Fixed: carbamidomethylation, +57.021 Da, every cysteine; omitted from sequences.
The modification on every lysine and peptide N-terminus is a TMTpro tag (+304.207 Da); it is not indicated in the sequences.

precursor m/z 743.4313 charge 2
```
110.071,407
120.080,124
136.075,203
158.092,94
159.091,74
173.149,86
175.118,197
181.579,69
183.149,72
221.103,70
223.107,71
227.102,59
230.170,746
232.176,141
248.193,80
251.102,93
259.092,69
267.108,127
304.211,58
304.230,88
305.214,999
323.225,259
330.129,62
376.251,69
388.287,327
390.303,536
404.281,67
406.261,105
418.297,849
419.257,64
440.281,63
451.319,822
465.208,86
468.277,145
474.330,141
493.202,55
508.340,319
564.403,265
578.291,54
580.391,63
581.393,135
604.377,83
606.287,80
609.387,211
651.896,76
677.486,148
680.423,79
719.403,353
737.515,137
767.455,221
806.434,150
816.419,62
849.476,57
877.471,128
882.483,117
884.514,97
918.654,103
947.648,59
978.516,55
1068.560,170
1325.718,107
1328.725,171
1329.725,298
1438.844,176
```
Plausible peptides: {"IWDSATGK": "99%"}
Modified residues: only the fixed ones | Calculated monoisotopic mass: 1484.8484 Da | Precursor error: -0.3 ppm | Backbone bonds with an ion: 7 of 7 | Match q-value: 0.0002 | Protein match: Apoptotic protease-activating factor 1 (Apaf1, O88879) | Protein positions: 683-690 | Residues whose order the peaks leave open: none
Interpreted peaks: 451.32 is y1, 508.34 is y2, 609.39 is y3, 680.42 is y4, 767.46 is y5, 882.48 is y6, 1068.56 is y7, 418.30 is b1, 604.38 is b2, 719.40 is b3, 806.43 is b4, 877.47 is b5, 978.52 is b6, 390.30 is a1, 849.48 is a5, 159.09 is immonium W, 305.21 is whole tag

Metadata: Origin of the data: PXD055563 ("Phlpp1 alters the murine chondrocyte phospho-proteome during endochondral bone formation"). The sample comes from Mus musculus. The sample: material: chondrocytes; extract: total protein (unenriched); fraction: 01. The digest was prepared with trypsin. The spectra were recorded on Orbitrap Fusion Lumos.